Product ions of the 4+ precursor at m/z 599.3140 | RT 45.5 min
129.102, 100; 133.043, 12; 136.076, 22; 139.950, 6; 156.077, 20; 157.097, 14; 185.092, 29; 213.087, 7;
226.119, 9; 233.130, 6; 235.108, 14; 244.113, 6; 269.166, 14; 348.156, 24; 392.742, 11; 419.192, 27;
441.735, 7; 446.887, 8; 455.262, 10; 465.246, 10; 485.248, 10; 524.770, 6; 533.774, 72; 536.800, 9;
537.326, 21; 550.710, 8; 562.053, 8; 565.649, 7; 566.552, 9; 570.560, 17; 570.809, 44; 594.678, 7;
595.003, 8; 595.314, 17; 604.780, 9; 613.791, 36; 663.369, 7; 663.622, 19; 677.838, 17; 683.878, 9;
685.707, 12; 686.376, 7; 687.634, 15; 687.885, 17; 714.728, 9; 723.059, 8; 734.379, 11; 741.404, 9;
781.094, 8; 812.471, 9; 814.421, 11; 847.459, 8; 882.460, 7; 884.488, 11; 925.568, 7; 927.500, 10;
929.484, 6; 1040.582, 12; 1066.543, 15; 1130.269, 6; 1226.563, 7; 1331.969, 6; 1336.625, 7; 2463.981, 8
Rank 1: DPQTKMLILKC(cam)PSSSGNPKRH (confident)
PTMs: carbamidomethylation on C11
Elemental formula: C101H172N32O31S2
Monoisotopic mass: 2393.2308 Da
Intensity explained: 45%
Bond coverage: 12 of 20
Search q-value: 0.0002
Protein match: Protein LSM12 homolog A-like (LOC113491639, A0A7E5V8A1)
Residues: 33-53
Species: Trichoplusia ni
Observed mass: 2393.227 Da
Order taken from the database: Q3-M6, S14-N17, P18-R20
Peak labels:
129.102, 100 = n/a; 133.043, 12 = immonium C(cam); 136.076, 22 = n/a; 139.950, 6 = n/a; 156.077, 20 = y1; 157.097, 14 = n/a; 185.092, 29 = a2; 213.087, 7 = b2;
226.119, 9 = n/a; 233.130, 6 = n/a; 235.108, 14 = n/a; 244.113, 6 = n/a; 269.166, 14 = y4^2; 348.156, 24 = n/a; 392.742, 11 = n/a; 419.192, 27 = n/a;
441.735, 7 = y8^2; 446.887, 8 = n/a; 455.262, 10 = int(PQTK); 465.246, 10 = n/a; 485.248, 10 = y9^2; 524.770, 6 = y10-H2O^2; 533.774, 72 = y10^2; 536.800, 9 = n/a;
537.326, 21 = y4; 550.710, 8 = n/a; 562.053, 8 = n/a; 565.649, 7 = n/a; 566.552, 9 = n/a; 570.560, 17 = y20^4; 570.809, 44 = y20^4 iso1; 594.678, 7 = n/a;
595.003, 8 = n/a; 595.314, 17 = n/a; 604.780, 9 = y11-H2O^2; 613.791, 36 = y11^2; 663.369, 7 = n/a; 663.622, 19 = n/a; 677.838, 17 = y12^2; 683.878, 9 = n/a;
685.707, 12 = n/a; 686.376, 7 = n/a; 687.634, 15 = n/a; 687.885, 17 = n/a; 714.728, 9 = n/a; 723.059, 8 = n/a; 734.379, 11 = y13^2; 741.404, 9 = n/a;
781.094, 8 = n/a; 812.471, 9 = n/a; 814.421, 11 = b7; 847.459, 8 = y15^2; 882.460, 7 = y8; 884.488, 11 = n/a; 925.568, 7 = n/a; 927.500, 10 = b8;
929.484, 6 = n/a; 1040.582, 12 = b9; 1066.543, 15 = y10; 1130.269, 6 = n/a; 1226.563, 7 = y11; 1331.969, 6 = n/a; 1336.625, 7 = n/a; 2463.981, 8 = n/a

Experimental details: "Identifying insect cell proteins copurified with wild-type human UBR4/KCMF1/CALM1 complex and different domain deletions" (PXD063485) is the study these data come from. Sample origin: Trichoplusia ni. Sample conditions: strain: High Five cells; material: purified recombinant human UBR4/KCMF1/CALM1 complex with copurified insect proteins; extract: HisTrap affinity and size-exclusion purification. Proteins were cut into peptides with Asp-N. MS2 spectra: HCD, acquired on Orbitrap Exploris 480.